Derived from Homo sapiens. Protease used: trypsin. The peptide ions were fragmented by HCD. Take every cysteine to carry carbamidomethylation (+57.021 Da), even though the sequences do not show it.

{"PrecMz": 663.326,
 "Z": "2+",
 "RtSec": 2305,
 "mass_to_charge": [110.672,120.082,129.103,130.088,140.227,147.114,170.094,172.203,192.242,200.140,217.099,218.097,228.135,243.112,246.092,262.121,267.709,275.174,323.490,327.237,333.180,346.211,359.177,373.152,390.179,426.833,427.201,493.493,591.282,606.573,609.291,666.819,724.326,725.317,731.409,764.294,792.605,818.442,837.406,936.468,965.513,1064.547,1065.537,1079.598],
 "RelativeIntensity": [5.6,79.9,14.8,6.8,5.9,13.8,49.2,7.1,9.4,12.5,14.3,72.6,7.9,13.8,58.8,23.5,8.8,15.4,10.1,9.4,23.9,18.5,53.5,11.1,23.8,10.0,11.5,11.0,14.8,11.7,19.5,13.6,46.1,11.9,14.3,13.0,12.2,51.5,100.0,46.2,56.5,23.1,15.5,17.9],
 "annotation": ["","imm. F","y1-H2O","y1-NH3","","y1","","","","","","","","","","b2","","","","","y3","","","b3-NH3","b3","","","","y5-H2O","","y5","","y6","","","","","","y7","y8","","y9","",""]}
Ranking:
  FNQVLDQ(deam)FGEK (0.99)
Modified residues: deamidation on Q7 | Calculated mass: 1324.6299 Da | Intensity explained: 42% | Cleavages seen: 7 of 10 | Measured neutral mass: 1324.637 Da